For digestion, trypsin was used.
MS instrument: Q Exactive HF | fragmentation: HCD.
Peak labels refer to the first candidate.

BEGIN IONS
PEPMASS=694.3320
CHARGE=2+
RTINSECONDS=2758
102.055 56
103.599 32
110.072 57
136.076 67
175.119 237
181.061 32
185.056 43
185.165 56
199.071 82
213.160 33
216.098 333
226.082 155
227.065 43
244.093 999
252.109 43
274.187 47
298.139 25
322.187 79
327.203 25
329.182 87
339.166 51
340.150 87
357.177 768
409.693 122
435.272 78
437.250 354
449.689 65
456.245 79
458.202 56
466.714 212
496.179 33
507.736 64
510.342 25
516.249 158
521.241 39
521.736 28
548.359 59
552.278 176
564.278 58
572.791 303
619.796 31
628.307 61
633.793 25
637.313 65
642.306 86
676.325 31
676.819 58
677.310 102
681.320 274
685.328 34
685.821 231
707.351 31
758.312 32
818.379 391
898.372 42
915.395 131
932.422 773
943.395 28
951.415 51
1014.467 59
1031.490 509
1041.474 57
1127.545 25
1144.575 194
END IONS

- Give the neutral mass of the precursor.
  M = (m/z − 1.00728) × 2 = 1386.649 Da.

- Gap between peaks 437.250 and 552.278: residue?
  They sit 115.028 apart, and that matches aspartate (D) (residue mass 115.027).

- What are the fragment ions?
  {"y1": 175.119, "y2": 274.187, "y3": 437.250, "y4": 552.278, "y5": 681.320, "y6": 818.379, "y6++": 409.693, "y7": 932.422, "y7++": 466.714, "y8": 1031.490, "y8++": 516.249, "y9": 1144.575, "y9++": 572.791, "y10++": 637.313, "b2": 244.093, "b3": 357.177, "b4": 456.245, "b6": 707.351, "b8": 951.415, "y7-NH3": 915.395, "y7-NH3++": 458.202, "y8-NH3": 1014.467, "y8-NH3++": 507.736, "y9-NH3": 1127.545, "y9-NH3++": 564.278, "y10-H2O++": 628.307, "b2-H2O": 226.082, "b2-NH3": 227.065, "b3-H2O": 339.166, "b3-NH3": 340.150, "a2": 216.098, "a3": 329.182, "prec-H2O++": 685.328, "prec-NH3++": 685.821, "internal-LV-CO": 185.165, "internal-LV": 213.160, "internal-NH": 252.109, "internal-LVN": 327.203, "internal-NHED": 496.179, "immonium E": 102.055, "immonium H": 110.072, "immonium Y": 136.076}

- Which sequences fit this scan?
  #1 NELVNHEDYVR (99%)

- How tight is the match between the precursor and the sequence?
  Calculation gives m/z 694.3337, hence an error of -2.4 ppm.